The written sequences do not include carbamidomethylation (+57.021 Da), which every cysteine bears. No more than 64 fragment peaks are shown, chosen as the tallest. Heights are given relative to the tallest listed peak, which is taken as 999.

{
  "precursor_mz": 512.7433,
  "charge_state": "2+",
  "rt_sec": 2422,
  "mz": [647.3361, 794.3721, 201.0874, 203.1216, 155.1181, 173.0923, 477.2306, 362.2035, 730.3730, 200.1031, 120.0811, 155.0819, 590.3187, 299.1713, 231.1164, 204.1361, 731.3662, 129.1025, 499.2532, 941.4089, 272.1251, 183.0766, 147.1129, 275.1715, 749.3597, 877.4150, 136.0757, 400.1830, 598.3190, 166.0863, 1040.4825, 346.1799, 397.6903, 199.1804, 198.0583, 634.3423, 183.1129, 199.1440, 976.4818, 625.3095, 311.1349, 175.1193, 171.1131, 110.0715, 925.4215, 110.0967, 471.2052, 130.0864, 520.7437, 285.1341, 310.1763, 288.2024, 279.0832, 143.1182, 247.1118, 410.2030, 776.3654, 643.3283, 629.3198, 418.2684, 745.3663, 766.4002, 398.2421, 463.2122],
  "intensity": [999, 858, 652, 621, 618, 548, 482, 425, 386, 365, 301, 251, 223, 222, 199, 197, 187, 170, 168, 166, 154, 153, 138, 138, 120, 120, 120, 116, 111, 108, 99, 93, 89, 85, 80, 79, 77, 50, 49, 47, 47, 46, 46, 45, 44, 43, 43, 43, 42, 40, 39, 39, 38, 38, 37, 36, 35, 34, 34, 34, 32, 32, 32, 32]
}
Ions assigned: y1 +K = 147.11 | y2 +G = 204.14 | y3 +A = 275.17 | y4 +S = 362.20 | y5 +D = 477.23 | y6 +L = 590.32 | y7 +G = 647.34 | y8 +M[+15.9949] = 794.37 | y8²⁺ = 397.69 | y9 +M = 925.42 | y9²⁺ = 463.21 | b2 +VM = 231.12 | y1-H2O = 129.10 | y1-NH3 = 130.09 | y7-H2O = 629.32 | y8-CH4SO = 730.37 | y8-H2O = 776.37 | a2 = 203.12 | internal GL-CO = 143.12 | internal GL = 171.11 | internal MM[+15.9949] = 279.08
Putative IDs:
* VMM[+15.9949]GLDSAGK [firm]
PTMs: oxidation on M3
Elemental formula: C41H73N11O15S2
Theoretical neutral mass: 1023.4729 Da
Precursor error: -0.8 ppm
Intensity explained: 48%
Bond coverage: 9 of 9
Precursor neutral mass: 1023.472 Da

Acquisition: Sample origin: Homo sapiens. Spectra were acquired by HCD fragmentation.